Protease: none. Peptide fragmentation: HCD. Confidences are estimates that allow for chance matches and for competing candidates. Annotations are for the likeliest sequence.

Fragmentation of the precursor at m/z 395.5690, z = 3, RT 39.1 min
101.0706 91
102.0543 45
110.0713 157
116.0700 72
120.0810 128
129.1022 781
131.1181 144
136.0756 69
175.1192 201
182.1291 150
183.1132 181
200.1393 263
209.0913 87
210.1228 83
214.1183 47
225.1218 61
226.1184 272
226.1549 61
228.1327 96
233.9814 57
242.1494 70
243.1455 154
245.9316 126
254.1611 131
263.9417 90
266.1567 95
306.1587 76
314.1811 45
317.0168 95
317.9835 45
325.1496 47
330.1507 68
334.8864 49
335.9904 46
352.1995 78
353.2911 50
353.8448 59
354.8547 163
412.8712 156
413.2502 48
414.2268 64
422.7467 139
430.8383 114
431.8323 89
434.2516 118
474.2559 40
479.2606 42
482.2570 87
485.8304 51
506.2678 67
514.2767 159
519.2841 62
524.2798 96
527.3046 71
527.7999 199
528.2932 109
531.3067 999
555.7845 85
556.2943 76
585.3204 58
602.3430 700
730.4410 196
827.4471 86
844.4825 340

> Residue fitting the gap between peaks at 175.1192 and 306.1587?
Gap of 131.0395 observed, consistent with residue mass 131.0405 for methionine (M).

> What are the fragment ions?
175.1192 = y1 +R, 306.1587 = y2 +M, 434.2516 = y3 +K, 531.3067 = y4 +P, 266.1567 = y4^2, 602.3430 = y5 +A, 730.4410 = y6 +K, 844.4825 = y7 +N, 422.7467 = y7^2, 242.1494 = b2 +IQ, 514.2767 = y4-NH3, 585.3204 = y5-NH3, 827.4471 = y7-NH3, 414.2268 = y7-NH3^2, 527.7999 = y9-NH3^2, 225.1218 = b2-NH3, 200.1393 = int. KA, 214.1183 = int. VN, 226.1549 = int. PK, 228.1327 = int. QV, 243.1455 = int. NK, 314.1811 = int. NKA, 413.2502 = int. VNKA, 101.0706 = immonium Q

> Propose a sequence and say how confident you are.
IQVNKAPKMR
Assignment confidence: near certain

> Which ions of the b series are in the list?
b2.

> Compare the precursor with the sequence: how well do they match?
The m/z should be 395.5693 in theory, so the error is -0.7 ppm.

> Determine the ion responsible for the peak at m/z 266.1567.
m/z 266.1567 = y4^2; the last 4 residues (PKMR), charge 2+.

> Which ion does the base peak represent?
Ion y4 is the peak at m/z 531.3067: the last 4 residues (PKMR), charge 1+.